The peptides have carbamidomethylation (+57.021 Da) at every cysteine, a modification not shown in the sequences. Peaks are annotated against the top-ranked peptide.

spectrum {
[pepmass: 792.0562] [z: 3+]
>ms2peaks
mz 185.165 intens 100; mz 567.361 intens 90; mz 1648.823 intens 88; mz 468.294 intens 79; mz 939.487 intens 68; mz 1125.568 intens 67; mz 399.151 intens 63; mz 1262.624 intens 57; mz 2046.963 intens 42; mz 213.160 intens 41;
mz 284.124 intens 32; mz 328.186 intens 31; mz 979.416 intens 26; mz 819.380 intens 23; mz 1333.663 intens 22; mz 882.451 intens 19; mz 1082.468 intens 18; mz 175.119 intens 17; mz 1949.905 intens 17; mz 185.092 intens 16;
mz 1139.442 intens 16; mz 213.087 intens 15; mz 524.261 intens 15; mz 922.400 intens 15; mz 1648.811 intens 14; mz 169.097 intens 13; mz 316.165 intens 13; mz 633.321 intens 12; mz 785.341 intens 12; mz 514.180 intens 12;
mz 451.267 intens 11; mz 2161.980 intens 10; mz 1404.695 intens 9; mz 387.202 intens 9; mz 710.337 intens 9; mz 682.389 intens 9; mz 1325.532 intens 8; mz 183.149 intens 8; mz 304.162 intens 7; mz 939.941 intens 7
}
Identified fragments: 175.119 [y(1) +R]; 468.294 [y(4) +PPV]; 567.361 [y(5) +V]; 682.389 [y(6) +D]; 939.487 [y(9) +GAE]; 1125.568 [y(10) +W]; 1262.624 [y(11) +H]; 1333.663 [y(12) +A]; 1404.695 [y(13) +A]; 1648.823 [y(15) +PF]; 939.941 [y(17)++ +DD]; 1949.905 [y(18) +A]; 2046.963 [y(19) +P]; 2161.980 [y(20) +D]; 213.160 [b(2) +VL]; 328.186 [b(3) +D]; 451.267 [y(4)-NH3]; 185.165 [a(2)]; 169.097 [PA internal]; 185.092 [DP-CO internal]; 213.087 [DP internal]; 284.124 [DPA internal]; 316.165 [PFA internal]; 387.202 [PFAA internal]; 399.151 [DPAD internal]; 524.261 [PFAAH internal]; 710.337 [PFAAHW internal]
Match: VLDPADDPFAAHWGAEDVPPVR [99%]
Modified residues: none | Precursor error: +3.3 ppm | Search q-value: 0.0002 | Neutral mass: 2373.147 Da | Stretches of unproven order: V1-L2, P8-F9, G14-E16, P19-V21

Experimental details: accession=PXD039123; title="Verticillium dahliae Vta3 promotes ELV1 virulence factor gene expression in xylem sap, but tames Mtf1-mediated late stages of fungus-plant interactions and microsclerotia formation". Biological source: Verticillium dahliae JR2. The sample: strain: JR2; material: mycelium; medium: potato dextrose medium; time: 5 days growth; extract: GFP-Trap pull-down eluate. Enzyme used for proteolysis: trypsin. MS instrument: Q Exactive HF. Note that fragments of known charge are reported as if singly charged.